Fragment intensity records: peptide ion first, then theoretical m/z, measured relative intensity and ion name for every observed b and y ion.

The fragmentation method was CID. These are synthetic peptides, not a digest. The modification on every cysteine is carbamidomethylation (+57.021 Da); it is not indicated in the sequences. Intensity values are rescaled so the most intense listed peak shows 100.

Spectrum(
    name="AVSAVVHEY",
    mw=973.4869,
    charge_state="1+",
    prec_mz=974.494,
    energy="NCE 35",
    mz=[311.124,329.182,428.250,448.183,527.319,547.251,646.320,664.378,717.357,793.420,804.389,903.457],
    intensity=[3.5,3.0,11.1,47.9,8.4,20.8,10.7,47.0,4.9,100.0,12.4,0.2],
    ion=["y2","b4","b5","y3","b6","y4","y5","b7","y6","b8","y7","y8"]
)

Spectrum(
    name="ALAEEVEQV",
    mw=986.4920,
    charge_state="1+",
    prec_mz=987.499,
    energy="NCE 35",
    mz=[375.187,385.208,474.256,514.251,603.298,613.319,732.341,742.362,803.378,870.420,916.462],
    intensity=[0.5,2.1,3.6,8.8,3.9,45.2,4.4,51.8,6.3,100.0,0.8],
    ion=["y3","b4","y4","b5","y5","b6","y6","b7","y7","b8","y8"]
)

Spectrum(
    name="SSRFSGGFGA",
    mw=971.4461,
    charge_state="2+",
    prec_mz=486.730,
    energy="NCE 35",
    mz=[147.076,175.071,283.140,294.145,311.651,331.172,340.162,351.166,399.698,408.188,413.696,442.206,478.241,495.220,565.273,622.294,642.288,679.316,798.389,826.384,883.406,885.421],
    intensity=[4.2,0.2,0.1,4.1,0.2,2.3,0.2,1.6,8.1,3.1,7.6,100.0,34.4,0.6,4.5,6.0,1.9,7.2,0.8,26.2,1.7,0.1],
    ion=["y2","b2","b5^2+","y3","b6^2+","b3","b7^2+","y4","y8^2+","y5","b8^2+","b9^2+","b4","y6","b5","b6","y7","b7","y8","b8","b9","y9"]
)

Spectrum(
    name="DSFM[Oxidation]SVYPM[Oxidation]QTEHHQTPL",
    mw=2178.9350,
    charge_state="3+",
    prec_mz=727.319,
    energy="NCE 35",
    mz=[229.155,330.202,350.135,431.214,458.261,497.170,584.202,595.320,619.285,667.812,683.271,732.379,749.343,793.319,798.877,842.393,846.334,861.421,861.848,915.911,943.387,962.469,976.401,1024.927,1090.422,1090.528,1237.563,1334.616,1448.571],
    intensity=[5.3,1.9,2.3,0.5,2.4,14.6,7.9,5.9,6.9,31.8,21.4,0.2,100.0,1.5,38.4,55.7,4.4,4.2,4.2,68.2,1.9,1.5,14.1,3.4,0.8,0.8,0.3,0.3,0.1],
    ion=["y2","y3","b3","y7^2+","y4","b4","b5","y5","y10^2+","y11^2+","b6","y6","y12^2+","b13^2+","y13^2+","y14^2+","b7","y7","b14^2+","y15^2+","b8","y8","b16^2+","b17^2+","b9","y9","y10","y11","b12"]
)

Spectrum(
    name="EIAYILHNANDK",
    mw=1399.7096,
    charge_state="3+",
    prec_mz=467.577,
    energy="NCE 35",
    mz=[147.113,224.114,243.134,262.140,281.135,314.171,349.664,376.183,406.206,420.734,447.220,462.749,477.234,477.756,513.274,544.280,561.263,570.296,579.799,590.318,627.809,636.341,698.322,703.403,811.406],
    intensity=[1.1,0.1,1.2,1.4,0.4,0.3,100.0,2.7,74.1,26.2,1.9,28.3,0.3,0.3,0.3,44.7,15.6,0.6,48.8,0.5,0.1,0.2,28.1,1.7,1.5],
    ion=["y1","y4^2+","b2","y2","y5^2+","b3","y6^2+","y3","y7^2+","b7^2+","y4","y8^2+","b4","b8^2+","b9^2+","y9^2+","y5","b10^2+","y10^2+","b5","b11^2+","y11^2+","y6","b6","y7"]
)

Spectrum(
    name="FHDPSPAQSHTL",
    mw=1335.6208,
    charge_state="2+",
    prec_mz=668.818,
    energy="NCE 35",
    mz=[233.150,285.135,341.153,370.208,400.162,440.701,457.241,469.241,484.217,497.214,552.747,584.246,585.299,603.270,656.336,681.299,752.336,753.389,840.421,880.395,937.474,967.427,1052.501,1104.486,1189.560,1205.533],
    intensity=[1.3,31.2,0.7,2.6,37.6,1.3,4.3,0.3,3.1,1.8,2.4,5.4,29.3,100.0,1.9,0.7,0.7,9.6,1.6,2.4,41.3,1.6,23.4,1.6,0.3,0.2],
    ion=["y2","b2","b6^2+","y3","b3","b8^2+","y4","y9^2+","b9^2+","b4","b10^2+","b5","y5","b11^2+","y6","b6","b7","y7","y8","b8","y9","b9","y10","b10","y11","b11"]
)

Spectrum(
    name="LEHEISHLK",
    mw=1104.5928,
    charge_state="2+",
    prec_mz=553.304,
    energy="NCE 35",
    mz=[243.134,255.121,260.197,299.190,311.663,355.179,380.193,397.256,423.709,432.240,480.251,484.288,496.762,509.235,597.372,622.320,709.352,726.414,846.410,863.473,959.495,992.516],
    intensity=[2.5,0.1,3.0,0.1,0.1,0.1,6.7,2.1,7.6,100.0,7.3,8.3,6.7,6.6,11.1,5.8,2.9,14.6,4.7,10.3,7.8,0.4],
    ion=["b2","b4^2+","y2","y5^2+","b5^2+","b6^2+","b3","y3","b7^2+","y7^2+","b8^2+","y4","y8^2+","b4","y5","b5","b6","y6","b7","y7","b8","y8"]
)

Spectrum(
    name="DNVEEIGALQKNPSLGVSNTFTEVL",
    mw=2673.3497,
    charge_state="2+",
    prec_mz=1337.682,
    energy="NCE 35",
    mz=[458.188,461.261,587.231,608.329,656.331,700.315,709.377,748.373,757.336,803.428,823.420,828.373,833.426,867.457,910.452,926.476,941.457,959.518,983.497,988.028,1009.520,1034.021,1044.570,1066.542,1069.516,1107.556,1109.092,1158.079,1173.613,1179.626,1197.611,1222.601,1223.147,1266.658,1272.135,1280.169,1311.654,1363.710,1408.707,1477.753,1495.739,1605.848,1608.823,1665.844,1733.907,1764.913,1846.991,1851.945,1918.028,1965.988,1975.049],
    intensity=[1.0,1.4,5.2,3.3,1.5,12.9,2.6,0.8,4.2,1.5,3.6,18.2,0.4,1.2,22.5,1.8,36.3,1.3,3.0,2.8,3.5,3.2,7.7,32.8,18.8,10.3,8.4,6.4,3.9,20.3,18.2,28.2,28.2,7.3,75.4,2.7,100.0,75.8,5.4,27.1,17.8,27.0,66.1,8.9,15.7,65.5,9.0,9.3,3.7,7.1,14.1],
    ion=["b4","y4","b5","y5","b12^2+","b6","y6","b14^2+","b7","y15^2+","y7","b8","b16^2+","y16^2+","y8","b18^2+","b9","y18^2+","b19^2+","y19^2+","y9","b20^2+","y20^2+","y10","b10","b21^2+","y21^2+","b22^2+","y22^2+","y11","b11","b23^2+","y23^2+","y12","b24^2+","y24^2+","b12","y13","b13","y14","b14","y15","b15","b16","y16","b17","y17","b18","y18","b19","y19"]
)

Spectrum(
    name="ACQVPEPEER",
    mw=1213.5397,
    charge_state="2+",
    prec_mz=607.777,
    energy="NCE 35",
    mz=[175.119,232.075,304.162,360.134,378.680,428.214,433.204,459.202,492.243,530.257,556.255,572.259,659.299,685.297,756.352,782.350,855.421,911.393,983.479,1040.435],
    intensity=[0.3,4.9,1.2,14.8,1.1,0.1,0.3,53.0,4.0,10.6,1.4,1.2,1.9,6.0,100.0,0.1,11.8,0.8,9.7,1.1],
    ion=["y1","b2","y2","b3","y6^2+","y7^2+","y3","b4","y8^2+","y4","b5","y9^2+","y5","b6","y6","b7","y7","b8","y8","b9"]
)

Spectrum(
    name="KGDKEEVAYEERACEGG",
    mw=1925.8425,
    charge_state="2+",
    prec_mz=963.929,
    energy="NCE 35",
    mz=[301.151,422.134,429.222,429.246,454.182,493.171,558.288,571.233,575.275,620.767,639.796,649.272,685.288,687.331,717.847,749.809,753.365,778.315,786.399,813.857,833.380,857.436,871.370,897.902,899.881,907.357,926.413,1020.500,1070.421,1141.458,1149.542,1240.526,1278.585,1369.569,1434.686,1498.611,1505.723,1626.706,1665.754,1741.733,1798.755],
    intensity=[6.1,2.0,11.7,11.7,0.2,1.8,3.3,0.2,0.5,0.2,1.5,24.9,0.9,12.2,5.1,0.1,5.2,46.3,30.3,25.9,17.0,24.2,11.7,58.5,48.3,34.5,16.1,17.3,60.3,100.0,25.2,50.0,12.8,41.4,4.2,27.0,3.2,23.1,0.3,1.1,3.1],
    ion=["b3","y4","b8^2+","b4","y8^2+","y5","b5","y10^2+","b10^2+","y11^2+","b11^2+","y6","y12^2+","b6","b12^2+","y13^2+","b13^2+","y7","b7","y14^2+","b14^2+","b8","y15^2+","b15^2+","y16^2+","y8","b16^2+","b9","y9","y10","b10","y11","b11","y12","b12","y13","b13","y14","b14","y15","y16"]
)